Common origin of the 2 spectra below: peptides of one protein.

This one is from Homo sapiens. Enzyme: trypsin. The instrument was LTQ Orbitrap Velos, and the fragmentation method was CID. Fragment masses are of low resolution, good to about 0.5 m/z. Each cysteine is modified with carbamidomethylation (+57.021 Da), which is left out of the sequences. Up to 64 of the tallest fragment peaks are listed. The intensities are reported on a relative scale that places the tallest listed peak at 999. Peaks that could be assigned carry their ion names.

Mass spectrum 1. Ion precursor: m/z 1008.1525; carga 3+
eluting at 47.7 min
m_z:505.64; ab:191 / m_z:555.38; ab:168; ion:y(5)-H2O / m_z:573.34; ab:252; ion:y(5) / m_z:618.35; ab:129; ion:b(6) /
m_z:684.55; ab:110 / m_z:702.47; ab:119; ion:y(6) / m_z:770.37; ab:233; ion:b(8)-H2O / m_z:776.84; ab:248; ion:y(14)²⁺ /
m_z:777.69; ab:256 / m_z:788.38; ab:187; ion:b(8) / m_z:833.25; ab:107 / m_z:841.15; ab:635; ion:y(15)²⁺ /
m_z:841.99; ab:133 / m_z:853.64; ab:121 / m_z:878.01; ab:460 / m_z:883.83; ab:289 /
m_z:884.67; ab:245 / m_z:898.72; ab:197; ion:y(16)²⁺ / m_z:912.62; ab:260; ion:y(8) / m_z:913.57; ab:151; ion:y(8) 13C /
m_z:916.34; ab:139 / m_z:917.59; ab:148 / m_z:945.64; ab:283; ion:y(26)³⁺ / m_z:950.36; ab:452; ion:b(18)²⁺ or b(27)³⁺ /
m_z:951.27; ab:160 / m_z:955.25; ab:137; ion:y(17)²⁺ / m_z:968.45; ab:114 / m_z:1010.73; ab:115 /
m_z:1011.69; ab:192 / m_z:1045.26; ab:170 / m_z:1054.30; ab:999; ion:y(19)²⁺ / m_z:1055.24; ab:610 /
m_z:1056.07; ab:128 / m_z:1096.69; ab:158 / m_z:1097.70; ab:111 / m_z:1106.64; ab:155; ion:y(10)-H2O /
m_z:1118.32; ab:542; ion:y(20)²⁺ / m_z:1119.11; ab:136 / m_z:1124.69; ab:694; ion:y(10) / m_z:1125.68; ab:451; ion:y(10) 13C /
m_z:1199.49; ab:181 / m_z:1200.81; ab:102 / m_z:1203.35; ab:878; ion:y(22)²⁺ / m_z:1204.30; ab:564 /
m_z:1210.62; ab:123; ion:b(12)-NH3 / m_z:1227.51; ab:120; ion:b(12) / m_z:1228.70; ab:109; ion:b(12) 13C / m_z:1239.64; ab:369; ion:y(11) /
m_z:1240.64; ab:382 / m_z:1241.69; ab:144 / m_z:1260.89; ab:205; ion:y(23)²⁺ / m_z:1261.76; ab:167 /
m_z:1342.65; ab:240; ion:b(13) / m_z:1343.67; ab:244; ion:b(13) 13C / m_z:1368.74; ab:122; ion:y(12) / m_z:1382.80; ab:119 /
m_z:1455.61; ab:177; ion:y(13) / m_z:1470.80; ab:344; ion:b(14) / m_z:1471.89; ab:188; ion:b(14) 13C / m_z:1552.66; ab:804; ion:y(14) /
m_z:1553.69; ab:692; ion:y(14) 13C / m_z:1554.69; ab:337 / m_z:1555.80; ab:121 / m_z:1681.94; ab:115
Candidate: GMADQDGLKPTIDKPSEDS[Formyl]PPLEMLGPR
Match confidence: 0.85

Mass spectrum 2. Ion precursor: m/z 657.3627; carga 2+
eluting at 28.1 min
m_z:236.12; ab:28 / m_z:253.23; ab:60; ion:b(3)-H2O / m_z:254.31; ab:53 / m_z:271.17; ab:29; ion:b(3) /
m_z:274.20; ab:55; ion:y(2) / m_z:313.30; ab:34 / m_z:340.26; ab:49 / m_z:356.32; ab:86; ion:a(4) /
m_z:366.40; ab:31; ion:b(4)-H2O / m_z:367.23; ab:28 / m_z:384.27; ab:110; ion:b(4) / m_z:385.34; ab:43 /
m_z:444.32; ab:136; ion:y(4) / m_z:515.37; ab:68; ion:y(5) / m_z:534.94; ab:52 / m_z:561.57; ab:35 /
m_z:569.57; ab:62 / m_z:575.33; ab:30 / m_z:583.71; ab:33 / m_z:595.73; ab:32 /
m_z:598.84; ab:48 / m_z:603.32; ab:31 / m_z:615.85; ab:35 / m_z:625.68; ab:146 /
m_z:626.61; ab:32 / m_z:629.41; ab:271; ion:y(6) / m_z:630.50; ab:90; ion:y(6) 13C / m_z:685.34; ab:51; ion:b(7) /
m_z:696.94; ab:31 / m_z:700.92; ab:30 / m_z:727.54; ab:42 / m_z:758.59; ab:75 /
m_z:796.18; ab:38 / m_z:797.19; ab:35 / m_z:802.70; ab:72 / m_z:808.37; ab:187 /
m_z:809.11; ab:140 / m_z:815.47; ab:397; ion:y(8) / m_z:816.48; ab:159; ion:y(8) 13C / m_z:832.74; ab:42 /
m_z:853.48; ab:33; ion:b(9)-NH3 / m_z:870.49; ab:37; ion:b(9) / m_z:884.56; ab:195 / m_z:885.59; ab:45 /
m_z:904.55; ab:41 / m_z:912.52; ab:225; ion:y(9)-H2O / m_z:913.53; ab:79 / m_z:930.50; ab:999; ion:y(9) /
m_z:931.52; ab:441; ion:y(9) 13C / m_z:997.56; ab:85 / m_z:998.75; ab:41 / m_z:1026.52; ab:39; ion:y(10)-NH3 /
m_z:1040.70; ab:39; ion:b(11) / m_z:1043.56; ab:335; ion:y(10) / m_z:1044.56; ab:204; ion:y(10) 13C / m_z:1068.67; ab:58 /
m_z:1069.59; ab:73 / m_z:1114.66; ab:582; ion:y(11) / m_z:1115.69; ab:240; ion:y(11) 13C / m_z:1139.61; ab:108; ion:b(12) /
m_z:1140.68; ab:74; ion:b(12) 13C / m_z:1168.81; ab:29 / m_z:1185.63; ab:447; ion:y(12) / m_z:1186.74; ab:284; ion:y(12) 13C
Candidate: KAAIS[Formyl]GENAGLVR
Match confidence: 0.90

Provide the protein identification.
Inter-alpha-trypsin inhibitor heavy chain H1 (ITIH1, P19827).

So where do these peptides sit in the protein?
KAAISGENAGLVR (125-137), GMADQDGLKPTIDKPSEDSPPLEMLGPR (613-640).

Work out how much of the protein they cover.
The sequence coverage is 41 of 911 residues, equal to 5%.